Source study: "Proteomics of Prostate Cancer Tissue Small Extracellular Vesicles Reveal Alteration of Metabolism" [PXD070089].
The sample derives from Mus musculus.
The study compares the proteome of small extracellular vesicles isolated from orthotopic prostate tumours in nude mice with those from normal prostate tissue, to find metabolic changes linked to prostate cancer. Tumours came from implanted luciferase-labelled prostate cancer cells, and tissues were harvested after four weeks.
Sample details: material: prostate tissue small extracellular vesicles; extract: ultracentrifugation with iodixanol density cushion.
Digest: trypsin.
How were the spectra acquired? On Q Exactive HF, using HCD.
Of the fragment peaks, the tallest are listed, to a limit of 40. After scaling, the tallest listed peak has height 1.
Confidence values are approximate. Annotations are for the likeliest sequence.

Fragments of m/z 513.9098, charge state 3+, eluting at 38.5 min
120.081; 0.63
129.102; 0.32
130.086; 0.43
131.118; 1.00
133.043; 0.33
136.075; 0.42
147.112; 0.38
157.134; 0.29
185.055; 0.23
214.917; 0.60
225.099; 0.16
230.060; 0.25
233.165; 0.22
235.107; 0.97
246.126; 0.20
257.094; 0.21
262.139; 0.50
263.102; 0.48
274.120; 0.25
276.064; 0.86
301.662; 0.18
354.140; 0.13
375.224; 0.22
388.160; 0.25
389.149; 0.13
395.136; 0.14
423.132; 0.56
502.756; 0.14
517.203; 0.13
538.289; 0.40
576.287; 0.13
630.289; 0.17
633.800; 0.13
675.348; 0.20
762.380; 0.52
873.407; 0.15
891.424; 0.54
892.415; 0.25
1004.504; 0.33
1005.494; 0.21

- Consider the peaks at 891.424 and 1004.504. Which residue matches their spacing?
  The gap comes to 113.080. The residue that fits is leucine or isoleucine (L/I), residue mass 113.084.

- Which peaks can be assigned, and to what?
  147.112 (y1) | 262.139 (y2) | 375.224 (y3) | 538.289 (y4) | 675.348 (y5) | 762.380 (y6) | 891.424 (y7) | 1004.504 (y8) | 502.756 (y8 2+) | 576.287 (y9 2+) | 633.800 (y10 2+) | 274.120 (b2) | 389.149 (b3) | 129.102 (y1-H2O) | 130.086 (y1-NH3) | 873.407 (y7-H2O) | 246.126 (a2) | 225.099 (internal-SH) | 235.107 (internal-DF-CO) | 263.102 (internal-DF) | 276.064 (internal-C(+57.02)D) | 354.140 (internal-ESH) | 388.160 (internal-SHY) | 423.132 (internal-C(+57.02)DF) | 517.203 (internal-ESHY) | 120.081 (imm(F)) | 133.043 (imm(C(cam))) | 136.075 (imm(Y))

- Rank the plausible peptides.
  LC(+57.02)DFLESHYLDK (0.99)

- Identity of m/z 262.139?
  Ion: y2. m/z: 262.139. Corresponds to the last 2 residues (DK), charge 1+.